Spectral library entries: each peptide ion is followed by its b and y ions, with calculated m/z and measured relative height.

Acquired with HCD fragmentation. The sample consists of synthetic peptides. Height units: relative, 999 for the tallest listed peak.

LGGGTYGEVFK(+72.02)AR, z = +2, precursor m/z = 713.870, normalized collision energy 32
171.113 174 b_2
175.119 193 y_1
228.134 127 b_3
246.156 184 y_2
285.156 81 b_4
386.203 54 b_5
446.272 206 y_3
549.267 11 b_6
571.796 3 y_9++
591.295 50 b_11++
593.341 482 y_4
606.288 6 b_7
626.814 9 b_12++
657.328 6 y_12++
692.409 372 y_5
735.331 15 b_8
821.452 220 y_6
834.399 10 b_9
878.473 999 y_7
981.468 2 b_10
1041.536 565 y_8
1142.584 189 y_9
1181.584 19 b_11
1199.605 79 y_10
1256.627 85 y_11
1313.648 138 y_12

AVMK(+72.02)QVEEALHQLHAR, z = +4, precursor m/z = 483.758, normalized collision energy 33
171.113 283 b_2
175.119 306 y_1
246.156 195 y_2
248.653 15 y_4++
254.477 9 y_6+++
292.172 23 y_7+++
302.153 60 b_3
312.682 14 y_5++
315.668 31 b_5++
315.851 9 y_8+++
381.212 643 y_6++
383.215 281 y_3
437.754 173 y_7++
473.272 233 y_8++
496.299 999 y_4
502.269 152 b_4
537.794 276 y_9++
544.294 23 y_13+++
587.974 19 y_14+++
602.315 337 y_10++
624.358 684 y_5
630.328 134 b_5
651.849 242 y_11++
715.879 128 y_12++
729.396 54 b_6
761.417 608 y_6
815.937 82 y_13++
874.501 186 y_7
945.538 117 y_8
1074.580 75 y_9
1203.623 108 y_10
1302.691 35 y_11

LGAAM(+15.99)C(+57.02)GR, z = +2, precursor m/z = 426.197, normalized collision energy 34
171.113 122 b_2
175.119 999 y_1
242.150 81 b_3
369.655 31 y_7++
392.171 239 y_3

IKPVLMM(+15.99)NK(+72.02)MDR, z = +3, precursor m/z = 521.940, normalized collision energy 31
175.119 923 y_1
242.186 441 b_2
276.199 8 b_5++
290.146 240 y_2
311.155 49 y_4++
339.239 76 b_3
368.176 7 y_5++
415.237 42 b_7++
421.186 999 y_3
438.307 85 b_4
441.694 99 y_6++
472.259 39 b_8++
507.214 131 y_7++
551.392 68 b_5
563.756 254 y_8++
572.317 46 b_9++
621.302 391 y_4
661.817 687 y_10++
682.432 166 b_6
695.351 27 b_11++
725.864 22 y_11++
735.345 948 y_5
829.467 39 b_7
882.381 511 y_6
943.510 24 b_8
1013.421 307 y_7
1126.505 471 y_8
1225.574 73 y_9

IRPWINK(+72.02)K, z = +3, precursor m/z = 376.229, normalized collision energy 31
135.600 4 b_2++
147.113 118 y_1
270.192 236 b_2
277.166 121 b_4++
287.682 45 y_4++
333.708 46 b_5++
347.229 270 y_2
367.245 22 b_3
380.721 4 y_5++
390.729 2 b_6++
429.248 65 y_6++
461.272 999 y_3
507.298 195 y_7++
553.325 958 b_4
574.356 187 y_4
666.409 49 b_5
760.435 56 y_5
780.452 3 b_6
857.488 11 y_6